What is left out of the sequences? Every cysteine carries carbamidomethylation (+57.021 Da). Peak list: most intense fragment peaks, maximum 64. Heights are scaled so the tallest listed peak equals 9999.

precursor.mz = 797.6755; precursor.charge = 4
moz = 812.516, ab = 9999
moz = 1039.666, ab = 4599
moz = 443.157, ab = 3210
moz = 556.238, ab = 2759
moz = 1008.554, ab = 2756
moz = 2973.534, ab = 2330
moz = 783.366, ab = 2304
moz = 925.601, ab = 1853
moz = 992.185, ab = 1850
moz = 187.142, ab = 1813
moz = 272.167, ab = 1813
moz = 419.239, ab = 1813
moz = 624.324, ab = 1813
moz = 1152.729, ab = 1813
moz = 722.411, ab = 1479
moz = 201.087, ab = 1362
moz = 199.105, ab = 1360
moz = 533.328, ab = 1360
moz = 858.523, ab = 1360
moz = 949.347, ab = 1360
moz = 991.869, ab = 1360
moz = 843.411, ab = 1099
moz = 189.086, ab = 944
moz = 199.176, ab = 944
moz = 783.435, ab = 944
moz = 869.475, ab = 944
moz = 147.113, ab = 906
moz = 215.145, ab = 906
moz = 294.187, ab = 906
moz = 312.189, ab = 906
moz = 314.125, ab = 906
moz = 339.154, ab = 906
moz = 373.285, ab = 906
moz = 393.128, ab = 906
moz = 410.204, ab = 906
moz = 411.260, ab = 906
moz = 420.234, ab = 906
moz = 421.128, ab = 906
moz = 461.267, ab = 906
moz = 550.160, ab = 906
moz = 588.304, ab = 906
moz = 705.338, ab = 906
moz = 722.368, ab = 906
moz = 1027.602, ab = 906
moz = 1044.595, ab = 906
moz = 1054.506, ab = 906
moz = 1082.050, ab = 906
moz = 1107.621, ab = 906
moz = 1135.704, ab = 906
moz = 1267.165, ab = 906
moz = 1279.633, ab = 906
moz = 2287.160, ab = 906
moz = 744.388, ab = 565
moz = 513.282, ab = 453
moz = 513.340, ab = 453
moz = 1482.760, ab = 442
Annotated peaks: 147.113 is y1 | 187.142 is y3^2 | 294.187 is b3-H2O | 312.189 is b3 | 373.285 is y3 | 588.304 is int PTIEF | 722.411 is y6 | 991.869 is y26^3 | 1008.554 is y9 | 1082.050 is b19-NH3^2 | 1107.621 is y10 | 1267.165 is y22^2 | 1482.760 is y13-H2O | 2287.160 is y20 | 2973.534 is y26
Peptide call: LTPTIEFVTDIIKSEETYVNTAHPDLLK 90%
Mods: none; Elemental formula: C145H231N33O47; Mass error: +0.9 ppm; Share of listed intensity explained: 23%; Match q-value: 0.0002

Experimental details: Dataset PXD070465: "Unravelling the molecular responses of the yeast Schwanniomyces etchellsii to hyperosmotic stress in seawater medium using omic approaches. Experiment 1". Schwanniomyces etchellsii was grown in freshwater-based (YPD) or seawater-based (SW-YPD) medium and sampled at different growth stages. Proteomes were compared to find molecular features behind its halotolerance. Sample conditions: organism: Schwanniomyces etchellsii; strain: CECT 11406; material: yeast cells. The peptides come from proteins digested with trypsin. Acquisition was done on TripleTOF 6600+.